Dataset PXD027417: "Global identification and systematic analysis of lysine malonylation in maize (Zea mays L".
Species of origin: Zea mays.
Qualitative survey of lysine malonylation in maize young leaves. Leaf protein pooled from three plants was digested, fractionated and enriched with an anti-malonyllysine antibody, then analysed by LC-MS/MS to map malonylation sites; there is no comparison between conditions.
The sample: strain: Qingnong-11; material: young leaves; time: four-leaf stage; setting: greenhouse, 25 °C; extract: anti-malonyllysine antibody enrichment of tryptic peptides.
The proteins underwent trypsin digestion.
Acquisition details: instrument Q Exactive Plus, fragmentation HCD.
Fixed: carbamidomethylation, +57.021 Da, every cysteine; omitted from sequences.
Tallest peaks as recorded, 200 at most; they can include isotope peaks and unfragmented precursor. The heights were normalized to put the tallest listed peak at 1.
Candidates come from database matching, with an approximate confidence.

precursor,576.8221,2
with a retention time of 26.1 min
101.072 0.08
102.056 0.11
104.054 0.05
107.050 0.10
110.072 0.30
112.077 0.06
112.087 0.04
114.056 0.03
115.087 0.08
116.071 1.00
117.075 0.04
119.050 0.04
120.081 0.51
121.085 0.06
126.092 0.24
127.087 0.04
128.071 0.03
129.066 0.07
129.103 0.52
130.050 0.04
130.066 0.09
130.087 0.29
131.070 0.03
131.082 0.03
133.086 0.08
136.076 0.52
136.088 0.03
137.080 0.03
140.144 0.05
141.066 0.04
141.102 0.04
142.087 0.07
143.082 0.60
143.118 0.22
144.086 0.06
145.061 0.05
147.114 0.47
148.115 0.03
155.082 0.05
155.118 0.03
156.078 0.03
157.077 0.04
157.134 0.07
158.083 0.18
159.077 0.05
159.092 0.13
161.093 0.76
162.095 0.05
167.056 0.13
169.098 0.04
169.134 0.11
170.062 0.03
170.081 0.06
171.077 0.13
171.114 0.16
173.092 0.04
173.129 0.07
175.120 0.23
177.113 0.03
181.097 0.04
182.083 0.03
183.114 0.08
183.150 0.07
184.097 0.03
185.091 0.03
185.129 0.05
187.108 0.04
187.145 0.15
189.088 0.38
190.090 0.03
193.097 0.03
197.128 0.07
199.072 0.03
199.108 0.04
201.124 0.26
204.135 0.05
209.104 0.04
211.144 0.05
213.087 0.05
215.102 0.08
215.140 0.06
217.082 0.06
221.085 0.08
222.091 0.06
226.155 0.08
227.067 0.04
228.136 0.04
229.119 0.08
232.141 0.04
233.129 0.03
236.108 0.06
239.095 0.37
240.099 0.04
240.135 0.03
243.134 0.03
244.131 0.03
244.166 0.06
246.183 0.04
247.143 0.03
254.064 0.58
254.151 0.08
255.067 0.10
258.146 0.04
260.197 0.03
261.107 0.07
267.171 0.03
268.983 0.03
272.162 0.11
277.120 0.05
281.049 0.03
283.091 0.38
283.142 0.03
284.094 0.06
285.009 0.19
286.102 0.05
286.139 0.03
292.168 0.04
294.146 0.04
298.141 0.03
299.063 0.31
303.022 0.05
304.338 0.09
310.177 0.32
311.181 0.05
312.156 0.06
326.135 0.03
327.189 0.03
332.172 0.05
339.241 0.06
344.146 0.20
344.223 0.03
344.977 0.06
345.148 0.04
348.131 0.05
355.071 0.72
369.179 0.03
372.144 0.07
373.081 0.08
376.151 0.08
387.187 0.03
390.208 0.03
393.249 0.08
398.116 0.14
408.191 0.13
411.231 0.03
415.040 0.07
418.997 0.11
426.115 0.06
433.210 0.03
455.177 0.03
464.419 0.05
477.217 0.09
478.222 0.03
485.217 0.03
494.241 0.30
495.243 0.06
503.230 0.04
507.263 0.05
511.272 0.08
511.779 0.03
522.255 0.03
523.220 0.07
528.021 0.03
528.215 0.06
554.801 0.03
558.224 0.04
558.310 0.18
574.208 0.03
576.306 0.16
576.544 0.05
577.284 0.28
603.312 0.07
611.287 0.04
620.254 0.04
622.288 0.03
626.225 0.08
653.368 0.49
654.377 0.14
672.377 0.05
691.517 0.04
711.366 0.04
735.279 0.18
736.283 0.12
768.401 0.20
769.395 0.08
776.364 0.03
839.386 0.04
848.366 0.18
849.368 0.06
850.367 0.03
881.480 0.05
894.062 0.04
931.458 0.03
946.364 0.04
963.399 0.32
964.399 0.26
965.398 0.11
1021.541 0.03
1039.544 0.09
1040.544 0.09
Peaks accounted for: immonium F at 120.08, immonium F iso1 at 121.09, y1-H2O at 129.10, y1-NH3 at 130.09, immonium Y at 136.08, immonium Y iso1 at 137.08, a2 at 143.12, y1 at 147.11, y1 iso1 at 148.12, b2 at 171.11, a3 at 244.17, y2 at 246.18, b3-H2O at 254.15, b3 at 272.16, y5 2+ at 327.19, int(DPY) at 376.15, int(GTID) at 387.19, y3 at 393.25, int(PYF) at 408.19, int(PYFV) at 507.26, y9-H2O 2+ at 511.27, y9-H2O 2+ iso1 at 511.78, int(DPYF) at 523.22, y5 at 653.37, y5 iso1 at 654.38, y6 at 768.40, y6 iso1 at 769.40, y7 at 881.48, y9-H2O at 1021.54, y9 at 1039.54, y9 iso1 at 1040.54
Leading candidate: LGTIDPYFVK [0.99]
Molecular formula: C56H85N11O15 | Monoisotopic mass: 1151.6227 Da | Mass error: +6.1 ppm | Backbone bonds with an ion: 8 of 9 | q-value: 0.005 | Neutral mass: 1151.630 Da | Residues whose order the peaks leave open: P6-Y7